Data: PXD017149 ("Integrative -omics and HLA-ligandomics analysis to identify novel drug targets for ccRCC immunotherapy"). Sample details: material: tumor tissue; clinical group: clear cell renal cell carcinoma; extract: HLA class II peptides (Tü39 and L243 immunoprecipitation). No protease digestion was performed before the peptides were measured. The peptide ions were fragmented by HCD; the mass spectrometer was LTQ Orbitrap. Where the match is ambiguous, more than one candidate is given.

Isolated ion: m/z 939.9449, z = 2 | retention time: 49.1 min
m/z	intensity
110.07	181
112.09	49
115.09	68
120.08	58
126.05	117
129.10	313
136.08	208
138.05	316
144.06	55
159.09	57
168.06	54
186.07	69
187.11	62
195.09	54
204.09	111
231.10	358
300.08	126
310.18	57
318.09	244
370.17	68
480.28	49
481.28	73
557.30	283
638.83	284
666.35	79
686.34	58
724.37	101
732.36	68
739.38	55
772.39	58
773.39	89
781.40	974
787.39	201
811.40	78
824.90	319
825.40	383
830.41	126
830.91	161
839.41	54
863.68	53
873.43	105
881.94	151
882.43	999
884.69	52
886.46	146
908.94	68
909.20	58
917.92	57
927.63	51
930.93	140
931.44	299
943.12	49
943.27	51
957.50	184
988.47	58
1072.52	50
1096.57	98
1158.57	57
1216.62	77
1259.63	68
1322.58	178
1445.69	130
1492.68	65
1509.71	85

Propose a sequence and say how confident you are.
DSDVGEYRAVTELGRPD (near certain)

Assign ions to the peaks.
imm R-NH3 (112.09) | imm Y (136.08) | y2 (231.10) | b3-H2O (300.08) | b3 (318.09) | y3-NH3 (370.17) | y5 (557.30) | y11(2+) (638.83) | y6 (686.34) | y14-H2O(2+) (772.39) | y14(2+) (781.40) | y7 (787.39) | b15(2+) (824.90) | b15(2+)+i (825.40) | b16(2+) (873.43) | y16(2+) (882.43) | y8 (886.46) | precursor-H2O(2+) (930.93) | precursor-NH3(2+) (931.44) | y9 (957.50) | y10-NH3 (1096.57) | y11-NH3 (1259.63) | b12 (1322.58) | y13-NH3 (1445.69) | b14 (1492.68)